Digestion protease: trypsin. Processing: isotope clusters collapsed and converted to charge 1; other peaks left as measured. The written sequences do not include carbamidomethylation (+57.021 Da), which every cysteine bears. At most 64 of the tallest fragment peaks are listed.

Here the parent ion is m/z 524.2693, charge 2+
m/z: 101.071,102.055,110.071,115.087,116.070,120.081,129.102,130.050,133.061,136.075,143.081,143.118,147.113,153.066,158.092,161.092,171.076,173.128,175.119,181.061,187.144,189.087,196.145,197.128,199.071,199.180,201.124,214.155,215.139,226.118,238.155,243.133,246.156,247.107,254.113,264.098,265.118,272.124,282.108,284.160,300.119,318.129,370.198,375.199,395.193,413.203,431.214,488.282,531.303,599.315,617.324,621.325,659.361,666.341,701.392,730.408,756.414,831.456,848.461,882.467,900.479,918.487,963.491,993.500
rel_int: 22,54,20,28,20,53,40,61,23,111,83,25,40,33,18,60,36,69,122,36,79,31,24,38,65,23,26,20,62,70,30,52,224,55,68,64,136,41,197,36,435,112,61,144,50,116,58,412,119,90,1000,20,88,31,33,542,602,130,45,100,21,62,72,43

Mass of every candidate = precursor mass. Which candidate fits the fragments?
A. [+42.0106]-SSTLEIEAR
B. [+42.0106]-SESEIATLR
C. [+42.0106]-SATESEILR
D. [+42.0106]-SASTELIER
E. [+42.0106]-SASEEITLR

Candidate A.

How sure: 0.99
Peak labels: y5 = 617.324, y6 = 730.408, b3-18 = 300.119, y4 = 488.282, y2 = 246.156, y3 = 375.199, y7 = 831.456, y1 = 175.119, b4-18 = 413.203, b3 = 318.129, y5-18 = 599.315, internal TL-28 = 187.144, b2-18 = 199.071, y8 = 918.487, internal TL = 215.139, b1 = 130.050, b4 = 431.214, a1 = 102.055, internal LE = 243.133, internal TL-18 = 197.128, a2 = 189.087, y8-18 = 900.479, y1-17 = 158.092